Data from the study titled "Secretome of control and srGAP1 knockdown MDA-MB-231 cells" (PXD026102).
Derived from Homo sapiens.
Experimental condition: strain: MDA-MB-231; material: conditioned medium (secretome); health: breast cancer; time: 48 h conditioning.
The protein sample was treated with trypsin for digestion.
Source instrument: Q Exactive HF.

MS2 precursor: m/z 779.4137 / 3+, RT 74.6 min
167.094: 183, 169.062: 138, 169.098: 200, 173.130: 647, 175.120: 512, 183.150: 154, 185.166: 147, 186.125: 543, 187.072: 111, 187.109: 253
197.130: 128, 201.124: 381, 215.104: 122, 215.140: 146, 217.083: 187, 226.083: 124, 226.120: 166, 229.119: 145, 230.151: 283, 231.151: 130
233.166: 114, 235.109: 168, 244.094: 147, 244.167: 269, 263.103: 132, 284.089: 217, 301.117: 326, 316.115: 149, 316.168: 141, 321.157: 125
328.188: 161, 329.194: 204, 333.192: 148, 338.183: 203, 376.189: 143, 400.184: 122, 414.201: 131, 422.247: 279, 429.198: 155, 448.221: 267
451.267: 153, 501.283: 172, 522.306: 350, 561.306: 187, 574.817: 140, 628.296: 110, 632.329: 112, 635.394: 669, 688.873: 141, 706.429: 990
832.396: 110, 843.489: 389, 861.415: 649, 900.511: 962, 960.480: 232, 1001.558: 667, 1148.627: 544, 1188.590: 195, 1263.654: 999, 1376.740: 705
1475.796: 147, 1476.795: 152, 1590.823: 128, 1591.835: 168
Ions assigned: 1263.654 [y11]; 706.429 [y6]; 900.511 [y8]; 1376.740 [y12]; 635.394 [y5]; 1001.558 [y9]; 861.415 [b7]; 1148.627 [y10]; 186.125 [b1]; 175.120 [y1]; 843.489 [y7]; 201.124 [int. DL-CO]; 522.306 [y4]; 301.117 [int. GQD]; 422.247 [y7++]; 448.221 [b3]; 187.109 [int. DV-CO]; 960.480 [b8]; 338.183 [y2]; 1188.590 [b10]; 561.306 [b4]; 501.283 [y9++]; 235.109 [int. FD-CO]; 1591.835 [y14 isotope]; 328.188 [int. DVI]; 451.267 [y3]; 1476.795 [y13 isotope]; 333.192 [b2]; 244.094 [int. QD]; 1475.796 [y13]; 229.119 [int. DL]; 376.189 [int. FDL]; 688.873 [y12++]; 316.168 [b2-NH3]; 574.817 [y10++]; 263.103 [int. FD]; 414.201 [int. DLGQ]; 1590.823 [y14]; 321.157 [y2-NH3]; 400.184 [int. GQDV]; 215.104 [int. DV]; 632.329 [y11++]
Putative peptide: (+57.02)-KFDLGQDVIDFTGHALALYR, probability 85%
Elemental formula: C107H162N28O31 | Precursor error: +9.9 ppm | Share of listed intensity explained: 77% | Bonds covered: 18 of 19 | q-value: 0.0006 | Observed mass: 2335.219 Da | Order not fixed by the main ion series: G5-Q6